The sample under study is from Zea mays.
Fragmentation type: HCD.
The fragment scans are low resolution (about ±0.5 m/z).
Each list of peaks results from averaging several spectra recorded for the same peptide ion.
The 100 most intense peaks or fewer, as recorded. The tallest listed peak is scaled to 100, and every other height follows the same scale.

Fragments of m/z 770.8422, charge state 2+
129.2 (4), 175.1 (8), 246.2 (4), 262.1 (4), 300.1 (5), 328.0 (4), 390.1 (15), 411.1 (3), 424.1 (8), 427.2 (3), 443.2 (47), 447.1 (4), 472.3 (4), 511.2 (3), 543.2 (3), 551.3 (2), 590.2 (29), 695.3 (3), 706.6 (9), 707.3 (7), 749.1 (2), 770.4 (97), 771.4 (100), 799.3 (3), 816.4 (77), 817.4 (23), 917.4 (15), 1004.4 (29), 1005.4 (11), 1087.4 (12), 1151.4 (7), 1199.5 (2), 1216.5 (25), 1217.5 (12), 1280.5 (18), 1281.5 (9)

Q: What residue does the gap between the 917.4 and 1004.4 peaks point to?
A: That is a gap of 87.0, so it matches serine (S) (residue mass 87.0).

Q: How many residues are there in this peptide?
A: It contains 13 residues.

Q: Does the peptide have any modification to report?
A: Yes (oxidation on M2 and oxidation on M4).

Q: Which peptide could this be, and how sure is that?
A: IM(ox)EM(ox)STPEFPNGR
Match probability: 99%
Could also be: none found

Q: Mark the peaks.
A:
175.1 y1
328.0 y3-H2O
390.1 b3
443.2 y4
590.2 y5
799.3 y7-NH3
816.4 y7
817.4 y7 isotope
917.4 y8
1004.4 y9
1005.4 y9 isotope
1151.4 y10
1280.5 y11
1281.5 y11 isotope

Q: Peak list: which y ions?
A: y1, y4, y5, y7, y8, y9, y10 and y11.